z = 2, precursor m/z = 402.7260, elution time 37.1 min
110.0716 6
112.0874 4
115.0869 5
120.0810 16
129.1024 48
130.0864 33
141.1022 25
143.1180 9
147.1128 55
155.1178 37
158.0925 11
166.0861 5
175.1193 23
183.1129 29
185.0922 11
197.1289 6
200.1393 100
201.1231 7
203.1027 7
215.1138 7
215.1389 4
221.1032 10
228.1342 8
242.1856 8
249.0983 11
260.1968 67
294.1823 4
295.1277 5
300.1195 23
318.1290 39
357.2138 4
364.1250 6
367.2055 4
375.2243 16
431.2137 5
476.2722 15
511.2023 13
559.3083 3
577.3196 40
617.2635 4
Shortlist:
- NITTDLK | almost certain
PTMs: none
Molecular formula: C34H61N9O13
Mass error: -1.8 ppm
Intensity explained: 67%
Backbone bonds with an ion: 5 of 6
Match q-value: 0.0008
Residues whose order the peaks leave open: N1-I2
Fragment matches:
200.1393,a2+
260.1968,y2+
147.1128,y1+
129.1024,y1-H2O+
577.3196,y5+
318.1290,TTD internal
130.0864,y1-NH3+
300.1195,TTD-H2O internal
375.2243,y3+
476.2722,y4+
185.0922,TT-H2O internal
228.1342,b2+
242.1856,y2-H2O+
203.1027,TT internal
197.1289,IT-H2O internal
431.2137,ITTD internal
215.1389,IT internal
357.2138,y3-H2O+
559.3083,y5-H2O+

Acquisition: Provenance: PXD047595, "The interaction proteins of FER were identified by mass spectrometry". Sample source (organism): Arabidopsis thaliana. Sample conditions: genotype: FER-GFP transgenic; treatment: FER-GFP pull-down. The protein sample was treated with trypsin for digestion. Setup: Q Exactive Plus, HCD.